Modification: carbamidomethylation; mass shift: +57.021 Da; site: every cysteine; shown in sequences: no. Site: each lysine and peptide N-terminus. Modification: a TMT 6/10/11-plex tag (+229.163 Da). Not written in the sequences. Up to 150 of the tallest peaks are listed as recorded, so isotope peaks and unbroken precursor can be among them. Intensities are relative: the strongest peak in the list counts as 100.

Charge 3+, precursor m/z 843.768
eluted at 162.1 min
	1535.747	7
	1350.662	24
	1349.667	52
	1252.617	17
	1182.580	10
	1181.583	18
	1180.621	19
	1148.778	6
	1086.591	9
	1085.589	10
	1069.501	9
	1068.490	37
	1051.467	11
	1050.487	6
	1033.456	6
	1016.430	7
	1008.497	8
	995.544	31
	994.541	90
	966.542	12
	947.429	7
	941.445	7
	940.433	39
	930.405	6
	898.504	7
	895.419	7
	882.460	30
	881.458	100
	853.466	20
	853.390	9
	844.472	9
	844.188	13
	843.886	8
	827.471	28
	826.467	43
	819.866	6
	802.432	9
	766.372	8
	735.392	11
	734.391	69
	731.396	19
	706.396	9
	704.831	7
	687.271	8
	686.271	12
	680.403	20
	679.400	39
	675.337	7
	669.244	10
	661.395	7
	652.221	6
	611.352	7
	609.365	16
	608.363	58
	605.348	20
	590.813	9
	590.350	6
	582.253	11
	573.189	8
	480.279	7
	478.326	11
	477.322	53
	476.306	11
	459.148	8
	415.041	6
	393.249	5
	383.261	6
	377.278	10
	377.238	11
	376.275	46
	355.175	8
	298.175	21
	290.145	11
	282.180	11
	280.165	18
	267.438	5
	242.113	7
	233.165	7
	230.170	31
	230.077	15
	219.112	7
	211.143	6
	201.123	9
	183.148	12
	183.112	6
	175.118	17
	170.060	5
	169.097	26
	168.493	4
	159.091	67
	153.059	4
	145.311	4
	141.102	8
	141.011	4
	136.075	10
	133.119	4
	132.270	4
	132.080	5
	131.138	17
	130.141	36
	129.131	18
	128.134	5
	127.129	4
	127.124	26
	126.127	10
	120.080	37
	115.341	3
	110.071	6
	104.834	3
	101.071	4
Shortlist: {"FVEEFIWPAIQSSALYEDR": "99%"}
Mods: only the fixed ones
Elemental formula: C116[13C]4H174N25[15N]O34
Theoretical neutral mass: 2528.2790 Da
Backbone bonds with an ion: 15 of 18
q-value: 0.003
Protein match: argininosuccinate synthase (ASS1, A0ABI7Y4R5)
Measured neutral mass: 2528.282 Da
Matched peaks:
881.458,b5
994.541,b6
734.391,b4
159.091,immonium W
1349.667,y12
940.433,y8
120.080,immonium F
1068.490,y9
130.141,tag reporter
230.170,intact tag
995.544,b6 M+1
882.460,b5 M+1
169.097,internal PA
127.124,tag reporter
1350.662,y12 M+1
853.466,a5
605.348,b3
1180.621,b7
1181.583,y10
129.131,tag reporter
131.138,tag reporter
175.118,y1
1252.617,y11
966.542,a6
735.392,b4 M+1
1051.467,y9-NH3
476.306,b2
582.253,y4
290.145,y2
282.180,internal PAI
377.238,b1
126.127,tag reporter
136.075,immonium Y
1182.580,y10 M+1
706.396,a4
1069.501,y9 M+1
141.102,internal PA-CO
766.372,y6
355.175,internal WPA
1535.747,y13
941.445,y8 M+1
675.337,y12 2+
1050.487,y9-H2O
128.134,tag reporter
127.129,tag reporter
101.071,immonium Q

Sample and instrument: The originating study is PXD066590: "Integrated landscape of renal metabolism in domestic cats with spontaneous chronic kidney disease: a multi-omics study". The sample comes from Felis catus. Conditions of this sample: material: kidney cortex. The digest was prepared with trypsin. The data come from Orbitrap Fusion Lumos.